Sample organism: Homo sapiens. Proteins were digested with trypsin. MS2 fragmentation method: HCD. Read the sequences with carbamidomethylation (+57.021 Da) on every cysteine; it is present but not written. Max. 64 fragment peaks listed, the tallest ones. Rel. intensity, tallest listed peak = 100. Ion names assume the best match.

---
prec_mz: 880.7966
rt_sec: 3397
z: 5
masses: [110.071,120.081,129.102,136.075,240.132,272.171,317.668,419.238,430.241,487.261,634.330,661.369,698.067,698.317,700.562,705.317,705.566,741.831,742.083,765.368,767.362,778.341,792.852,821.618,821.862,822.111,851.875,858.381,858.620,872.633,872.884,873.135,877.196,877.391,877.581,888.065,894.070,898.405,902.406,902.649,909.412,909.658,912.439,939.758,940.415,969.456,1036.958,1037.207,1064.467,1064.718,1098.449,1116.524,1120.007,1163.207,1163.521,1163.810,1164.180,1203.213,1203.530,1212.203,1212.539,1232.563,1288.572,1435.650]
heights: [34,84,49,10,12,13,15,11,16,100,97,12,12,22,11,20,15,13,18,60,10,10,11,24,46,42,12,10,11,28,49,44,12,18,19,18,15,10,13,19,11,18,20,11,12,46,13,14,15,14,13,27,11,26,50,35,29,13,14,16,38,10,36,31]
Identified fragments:
mz,ion
272.17,y2 +PR
430.24,y4 +GT
487.26,y5 +G
634.33,y6 +F
317.67,y6^2
765.37,y7 +M
912.44,y8 +F
969.46,y9 +G
1116.52,y10 +F
1288.57,y12 +GD
1435.65,y13 +F
1120.01,y20^2
792.85,b14^2
778.34,b21^3
894.07,b24^3 +IFS
939.76,b25^3 +H
1212.20,b32^3
851.88,y15-NH3^2
240.13,b2-NH3
120.08,b2-H2O^2
698.32,b12-NH3^2
877.20,precursor-NH3^5
110.07,immonium H
136.08,immonium Y
877.39,precursor-NH3^5 13C
1212.54,b32^3 13C
Rank 1: KQYDTYGEEGLKDGHQSSHGDIFSHFFGDFGFMFGGTPR selected as M+1 - 90%
Modifications: none
Intensity explained: 50%
From protein: DnaJ homolog subfamily B member 11 (DNAJB11, Q9UBS4)
Location: 84-122
Species: Homo sapiens